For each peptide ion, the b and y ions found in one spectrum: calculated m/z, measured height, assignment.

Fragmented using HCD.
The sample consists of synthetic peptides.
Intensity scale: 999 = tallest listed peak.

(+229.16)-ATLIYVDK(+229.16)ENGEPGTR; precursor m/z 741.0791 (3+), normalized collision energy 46
[175.1190] 460 y1
[276.1666] 40 y2
[301.2073] 460 b1
[333.1881] 30 y3
[402.2550] 709 b2
[430.2408] 999 y4
[515.3391] 659 b3
[559.2834] 20 y5
[608.8278] 40 y9 2+
[616.3049] 70 y6
[628.4232] 380 b4
[681.9235] 10 b8 2+
[730.3478] 120 y7
[791.4865] 130 b5
[859.3904] 30 y8
[890.5549] 30 b6
[973.5354] 20 b14 2+
[1005.5818] 60 b7
[1216.6483] 30 y9
[1331.6753] 10 y10
[1430.7437] 10 y11

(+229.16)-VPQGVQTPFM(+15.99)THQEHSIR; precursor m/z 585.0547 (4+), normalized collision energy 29
[175.1190] 99 y1
[288.2030] 25 y2
[329.2386] 308 b1
[375.2350] 62 y3
[385.2012] 12 y6 2+
[426.2914] 25 b2
[453.7307] 37 y7 2+
[466.8910] 123 y11 3+
[500.5735] 37 y12 3+
[504.2545] 37 y8 2+
[512.2939] 99 y4
[554.3500] 173 b3
[577.7722] 74 y9 2+
[611.3714] 999 b4
[641.3365] 74 y5
[651.3064] 86 y10 2+
[699.8328] 567 y11 2+
[710.4398] 296 b5
[750.3566] 197 y12 2+
[769.3951] 86 y6
[814.3859] 74 y13 2+
[838.4984] 62 b6
[906.4540] 99 y7
[939.5461] 25 b7
[1007.5017] 99 y8
[1154.5371] 25 y9
[1398.6583] 37 y11

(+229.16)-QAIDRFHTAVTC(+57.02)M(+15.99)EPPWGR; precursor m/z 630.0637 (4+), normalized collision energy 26
[175.1190] 10 y1
[232.1404] 60 y2
[258.1399] 40 y4 2+
[306.6663] 500 y5 2+
[400.2225] 30 b8 3+
[423.9016] 50 b9 3+
[444.7053] 40 y7 2+
[456.9244] 60 b10 3+
[490.6069] 70 b11 3+
[515.2725] 210 y4
[524.7206] 60 y8 2+
[543.9505] 130 b12 3+
[549.3063] 50 b7 2+
[575.2444] 50 y9 2+
[592.9623] 180 b13 3+
[599.8301] 30 b8 2+
[612.3253] 999 y5
[620.9592] 10 y15 3+
[635.3487] 170 b9 2+
[635.9765] 539 b14 3+
[657.3769] 10 b4
[668.3274] 60 b15 3+
[684.8829] 320 b10 2+
[735.4067] 180 b11 2+
[741.3679] 130 y6
[815.4221] 110 b12 2+
[888.4033] 80 y7
[888.9398] 70 b13 2+
[953.4611] 200 b14 2+
[1048.4338] 20 y8
[1149.4816] 20 y9

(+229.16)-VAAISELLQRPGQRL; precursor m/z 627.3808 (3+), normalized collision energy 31
[132.1019] 30 y1
[285.6715] 70 y5 2+
[288.2030] 40 y2
[329.2386] 290 b1
[363.7221] 40 y6 2+
[400.2757] 110 b2
[427.7514] 30 y7 2+
[471.3128] 180 b3
[484.2934] 160 y8 2+
[540.8354] 999 y9 2+
[570.3358] 500 y5
[648.8727] 50 y11 2+
[655.9033] 490 b10 2+
[671.4290] 90 b5
[705.4148] 50 y12 2+
[732.9404] 30 b12 2+
[740.9333] 80 y13 2+
[776.4519] 380 y14 2+
[796.9697] 80 b13 2+
[800.4716] 410 b6
[913.5556] 160 b7
[1026.6396] 60 b8

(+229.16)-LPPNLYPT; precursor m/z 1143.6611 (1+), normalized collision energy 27
[343.2543] 100 b1
[440.3070] 40 b2
[651.4027] 40 b4
[704.3614] 10 y6
[764.4868] 160 b5
[801.4141] 999 y7
[927.5501] 430 b6
[1024.6029] 10 b7

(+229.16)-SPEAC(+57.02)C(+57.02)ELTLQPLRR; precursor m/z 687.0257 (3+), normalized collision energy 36
[175.1190] 909 y1
[271.1821] 230 y4 2+
[317.2022] 470 b1
[331.2201] 40 y2
[335.2114] 40 y5 2+
[391.7534] 50 y6 2+
[442.2773] 170 y7 2+
[498.8193] 430 y8 2+
[541.3569] 390 y4
[543.2976] 549 b3
[563.3406] 50 y9 2+
[614.3347] 619 b4
[669.4155] 160 y5
[723.3712] 60 y11 2+
[758.8898] 539 y12 2+
[774.3654] 629 b5
[782.4995] 120 y6
[871.9374] 999 y14 2+
[883.5472] 170 y7
[934.3960] 220 b6
[942.9791] 440 b14 2+
[996.6313] 110 y8
[1063.4386] 619 b7
[1176.5227] 190 b8
[1277.5703] 100 b9
[1390.6544] 40 b10
[1518.7130] 50 b11

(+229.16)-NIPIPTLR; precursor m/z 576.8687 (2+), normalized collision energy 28
[175.1190] 490 y1
[288.2030] 40 y2
[344.2131] 539 b1
[457.2972] 759 b2
[486.3035] 130 y4
[554.3500] 100 b3
[599.3875] 20 y5
[667.4340] 689 b4
[696.4403] 999 y6
[809.5244] 200 y7
[865.5345] 170 b6
[978.6185] 150 b7

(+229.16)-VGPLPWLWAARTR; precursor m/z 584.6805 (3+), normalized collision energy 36
[175.1190] 310 y1
[276.1666] 40 y2
[329.2386] 120 b1
[380.7143] 100 y6 2+
[386.2601] 290 b2
[432.2677] 20 y3
[437.2563] 120 y7 2+
[483.3128] 40 b3
[503.3049] 60 y4
[574.3420] 160 y5
[578.8223] 250 y9 2+
[596.3969] 999 b4
[635.3644] 30 y10 2+
[683.8907] 100 y11 2+
[712.4015] 340 y12 2+
[738.9375] 50 b11 2+
[760.4213] 300 y6
[789.4613] 110 b12 2+
[873.5054] 130 y7
[879.5290] 280 b6
[992.6130] 130 b7
[1059.5847] 70 y8
[1156.6375] 100 y9

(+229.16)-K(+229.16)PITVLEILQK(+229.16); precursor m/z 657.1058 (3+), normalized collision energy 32
[294.2177] 54 b1 2+
[309.2128] 27 y3 2+
[376.2757] 189 y1
[399.2861] 54 b3 2+
[449.8099] 135 b4 2+
[499.3441] 270 b5 2+
[504.3343] 405 y2
[555.8862] 324 b6 2+
[587.4281] 54 b1
[617.4184] 378 y3
[620.4075] 999 b7 2+
[676.9495] 540 b8 2+
[730.5024] 189 y4
[733.4915] 189 b9 2+
[797.5208] 81 b10 2+
[859.5450] 162 y5
[898.6126] 27 b4
[972.6291] 81 y6
[997.6810] 27 b5
[1239.8077] 54 b7

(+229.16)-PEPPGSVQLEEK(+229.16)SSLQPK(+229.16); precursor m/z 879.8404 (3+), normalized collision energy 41
[327.2230] 30 b1
[376.2757] 200 y1
[456.2656] 819 b2
[473.3285] 999 y2
[553.3184] 100 b3
[601.3871] 60 y3
[623.4002] 40 y7 2+
[687.9215] 30 y8 2+
[707.3926] 40 b5
[714.4711] 40 y4
[752.4427] 30 y9 2+
[794.4246] 110 b6
[801.5032] 50 y5
[808.9848] 20 y10 2+
[875.4930] 50 b12 2+
[888.5352] 80 y6
[893.4930] 50 b7
[962.5250] 30 b14 2+
[1021.5516] 50 b8
[1043.1014] 50 y15 2+
[1083.0963] 50 b16 2+
[1091.6278] 100 y16 2+
[1503.8783] 20 y9

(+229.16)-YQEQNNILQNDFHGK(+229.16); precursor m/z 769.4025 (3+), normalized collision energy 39
[285.6817] 340 y3 2+
[359.2159] 70 y4 2+
[376.2757] 220 y1
[393.2336] 220 b1
[433.2972] 999 y2
[473.7508] 40 y6 2+
[521.2921] 270 b2
[537.7802] 120 y7 2+
[570.3561] 420 y3
[594.3221] 80 y8 2+
[650.3347] 330 b3
[717.4245] 240 y4
[778.3933] 300 b4
[832.4515] 100 y5
[892.4362] 290 b5
[946.4944] 180 y6
[1006.4791] 659 b6
[1074.5530] 160 y7
[1119.5632] 200 b7
[1187.6371] 100 y8
[1232.6472] 140 b8